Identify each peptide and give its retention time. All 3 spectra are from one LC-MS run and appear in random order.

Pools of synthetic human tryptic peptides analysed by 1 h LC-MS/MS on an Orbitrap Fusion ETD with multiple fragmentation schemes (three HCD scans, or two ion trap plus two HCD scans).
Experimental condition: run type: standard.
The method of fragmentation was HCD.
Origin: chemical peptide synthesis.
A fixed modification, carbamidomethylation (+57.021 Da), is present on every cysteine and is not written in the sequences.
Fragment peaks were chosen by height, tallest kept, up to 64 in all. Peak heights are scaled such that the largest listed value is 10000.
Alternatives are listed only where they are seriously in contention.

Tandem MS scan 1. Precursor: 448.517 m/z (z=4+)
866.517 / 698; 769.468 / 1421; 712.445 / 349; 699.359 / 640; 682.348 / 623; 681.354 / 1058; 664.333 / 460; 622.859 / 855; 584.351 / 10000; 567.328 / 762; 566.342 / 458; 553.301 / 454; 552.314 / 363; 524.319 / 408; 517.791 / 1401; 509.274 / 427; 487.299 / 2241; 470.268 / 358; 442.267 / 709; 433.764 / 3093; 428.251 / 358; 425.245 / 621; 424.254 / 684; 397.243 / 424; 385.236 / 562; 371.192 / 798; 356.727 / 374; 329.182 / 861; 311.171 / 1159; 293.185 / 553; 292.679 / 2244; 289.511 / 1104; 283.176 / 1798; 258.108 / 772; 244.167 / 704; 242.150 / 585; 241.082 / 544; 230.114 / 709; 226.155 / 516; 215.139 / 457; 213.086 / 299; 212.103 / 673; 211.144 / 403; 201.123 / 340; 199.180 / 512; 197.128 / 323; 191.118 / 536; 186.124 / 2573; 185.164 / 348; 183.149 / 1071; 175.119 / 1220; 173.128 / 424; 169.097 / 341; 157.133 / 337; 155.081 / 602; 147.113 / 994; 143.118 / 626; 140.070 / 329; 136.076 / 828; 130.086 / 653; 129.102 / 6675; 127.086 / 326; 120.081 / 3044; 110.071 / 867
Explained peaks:
y1 175.119
y4 487.299
y5 584.351
y5^2 292.679
y6 712.445
y6^2 356.727
y7 769.468
y7^2 385.236
y8 866.517
y8^2 433.764
y8^3 289.511
b2 230.114
b3 329.182
b4 442.267
y4-NH3 470.268
y5-H2O 566.342
y5-NH3 567.328
b2-H2O 212.103
b2-NH3 213.086
b3-H2O 311.171
b4-H2O 424.254
b5-H2O 552.314
b5-NH3 553.301
b6-H2O 681.354
int PG-CO 127.086
int PG 155.081
int TV-CO 173.128
int LP-CO 183.149
int GK 186.124
int TV 201.123
int LP 211.144
int KP 226.155
int IQ 242.150
int QE 258.108
int PGK 283.176
int IQE 371.192
Candidate peptides:
1) QTVIQELLPGKPPKSR: 99%
Elution time: 37.0 minutes

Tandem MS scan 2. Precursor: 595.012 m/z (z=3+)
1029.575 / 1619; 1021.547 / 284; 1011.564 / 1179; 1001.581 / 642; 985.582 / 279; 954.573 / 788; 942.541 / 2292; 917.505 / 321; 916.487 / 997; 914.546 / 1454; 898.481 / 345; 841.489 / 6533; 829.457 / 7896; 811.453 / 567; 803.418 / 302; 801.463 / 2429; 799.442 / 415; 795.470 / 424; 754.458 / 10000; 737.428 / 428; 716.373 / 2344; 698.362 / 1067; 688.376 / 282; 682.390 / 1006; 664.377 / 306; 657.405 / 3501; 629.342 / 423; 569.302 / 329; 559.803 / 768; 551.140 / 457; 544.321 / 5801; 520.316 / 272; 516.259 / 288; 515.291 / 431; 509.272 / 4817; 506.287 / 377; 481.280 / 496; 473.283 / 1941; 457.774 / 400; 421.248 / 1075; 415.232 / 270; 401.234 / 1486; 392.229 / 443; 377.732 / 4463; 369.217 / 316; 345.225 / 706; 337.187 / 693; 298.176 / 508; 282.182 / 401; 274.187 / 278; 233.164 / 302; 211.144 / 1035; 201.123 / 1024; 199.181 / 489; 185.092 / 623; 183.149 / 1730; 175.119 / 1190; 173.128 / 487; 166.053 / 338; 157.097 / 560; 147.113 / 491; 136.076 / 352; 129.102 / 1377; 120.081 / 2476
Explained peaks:
y1 175.119
y2 274.187
y3 345.225
y4 473.283
y5 544.321
y6 657.405
y7 754.458
y7^2 377.732
y8 841.489
y8^2 421.248
y9 954.573
b3 401.234
b4 516.259
b5 629.342
b6 716.373
b7 829.457
b7^2 415.232
b8 942.541
b9 1029.575
b9^2 515.291
y7-NH3 737.428
y7-NH3^2 369.217
b6-H2O 698.362
b7-H2O 811.453
b9-H2O 1011.564
b9-H2O^2 506.287
a6 688.376
a7 801.463
a8 914.546
a9 1001.581
int SP-CO 157.097
int LS-CO 173.128
int PL-CO 183.149
int SP 185.092
int LS 201.123
int PL 211.144
int PLA 282.182
int ISP 298.176
int PLAQA 481.280
int PRDLS 569.302
int PRDLSL 682.390
imm. F 120.081
Candidate peptides:
1) FPRDLSLISPLAQAVR: 99%
Elution time: 49.0 minutes

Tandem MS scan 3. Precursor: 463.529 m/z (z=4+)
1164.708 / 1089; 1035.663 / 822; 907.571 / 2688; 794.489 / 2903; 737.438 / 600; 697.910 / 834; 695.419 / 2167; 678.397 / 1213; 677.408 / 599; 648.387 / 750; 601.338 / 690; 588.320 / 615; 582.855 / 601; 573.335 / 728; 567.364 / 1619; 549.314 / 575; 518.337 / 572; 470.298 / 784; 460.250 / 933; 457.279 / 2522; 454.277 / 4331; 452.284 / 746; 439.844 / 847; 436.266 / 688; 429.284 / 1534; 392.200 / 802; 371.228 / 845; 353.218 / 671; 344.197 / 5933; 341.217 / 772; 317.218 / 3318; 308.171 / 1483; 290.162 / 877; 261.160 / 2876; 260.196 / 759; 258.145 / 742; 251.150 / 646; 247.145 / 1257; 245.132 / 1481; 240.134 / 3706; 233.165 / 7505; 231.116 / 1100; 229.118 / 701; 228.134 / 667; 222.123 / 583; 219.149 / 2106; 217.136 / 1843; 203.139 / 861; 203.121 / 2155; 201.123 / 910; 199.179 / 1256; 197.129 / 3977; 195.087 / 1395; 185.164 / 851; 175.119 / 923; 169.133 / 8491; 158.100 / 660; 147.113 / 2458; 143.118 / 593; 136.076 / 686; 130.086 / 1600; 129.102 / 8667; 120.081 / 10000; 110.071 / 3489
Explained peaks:
y1 147.113
y2 260.196
y3 317.218
y4 454.277
y5 567.364
y6 695.419
y7 794.489
y8 907.571
y9 1035.663
y9^2 518.337
y10 1164.708
y10^2 582.855
y12^2 697.910
b2 197.129
b3 344.197
b4 457.279
b5 588.320
y1-H2O 129.102
y1-NH3 130.086
y4-H2O 436.266
y6-NH3 678.397
a2 169.133
a4 429.284
int HG 195.087
int VE-CO 201.123
int MV-CO 203.121
int IM-CO 217.136
int VF-CO 219.149
int VQ 228.134
int VE 229.118
int MV 231.116
int FI-CO 233.165
int EK-H2O 240.134
int IM 245.132
int VF 247.145
int IH 251.150
int EK 258.145
int FI 261.160
int IHG 308.171
int LVQ 341.217
int EKL-H2O 353.218
int EKL 371.228
int FIM 392.200
int VEKL 470.298
imm. H 110.071
imm. F 120.081
Candidate peptides:
1) PVFIMVEKLVQIHGLK: 99%
Elution time: 51.5 minutes